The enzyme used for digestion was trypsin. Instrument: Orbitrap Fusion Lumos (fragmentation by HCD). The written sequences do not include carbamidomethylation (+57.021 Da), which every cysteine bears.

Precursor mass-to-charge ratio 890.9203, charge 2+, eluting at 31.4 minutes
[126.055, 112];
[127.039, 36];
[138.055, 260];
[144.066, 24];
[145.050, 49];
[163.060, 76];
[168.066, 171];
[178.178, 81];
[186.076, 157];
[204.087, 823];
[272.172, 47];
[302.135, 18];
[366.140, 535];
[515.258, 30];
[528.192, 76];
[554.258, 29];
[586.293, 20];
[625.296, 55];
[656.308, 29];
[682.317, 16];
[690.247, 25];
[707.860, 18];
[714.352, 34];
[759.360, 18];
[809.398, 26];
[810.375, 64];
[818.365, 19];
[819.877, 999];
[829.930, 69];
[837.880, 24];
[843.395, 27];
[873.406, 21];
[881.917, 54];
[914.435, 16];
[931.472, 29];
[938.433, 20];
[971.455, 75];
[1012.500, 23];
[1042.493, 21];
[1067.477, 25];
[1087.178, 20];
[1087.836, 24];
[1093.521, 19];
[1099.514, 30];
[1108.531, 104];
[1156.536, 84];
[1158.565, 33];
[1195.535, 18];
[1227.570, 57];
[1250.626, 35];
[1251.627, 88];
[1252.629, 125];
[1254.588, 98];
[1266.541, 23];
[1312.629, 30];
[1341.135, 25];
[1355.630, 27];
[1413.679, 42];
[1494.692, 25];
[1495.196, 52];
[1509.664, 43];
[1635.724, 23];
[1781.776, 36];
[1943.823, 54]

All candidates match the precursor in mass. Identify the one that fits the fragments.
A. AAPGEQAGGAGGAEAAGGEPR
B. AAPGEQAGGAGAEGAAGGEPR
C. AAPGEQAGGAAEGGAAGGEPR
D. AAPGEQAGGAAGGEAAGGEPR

AAPGEQAGGAGAEGAAGGEPR, choice B. How many b and y ions match? 17 for A, 21 for B, 18 for C and 18 for D.

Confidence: high
Interpreted peaks: y2 at 272.172, y5 at 515.258, y6 at 586.293, y8 at 714.352, y9 at 843.395, y10 at 914.435, y11 at 971.455, y12 at 1042.493, y13 at 1099.514, y14 at 1156.536, y15 at 1227.570, y16 at 1355.630, y19^2 at 819.877, b6 at 554.258, b7 at 625.296, b8 at 682.317, b10 at 810.375, b12 at 938.433, b13 at 1067.477, b15 at 1195.535, b19 at 1509.664, parent-18^2 at 881.917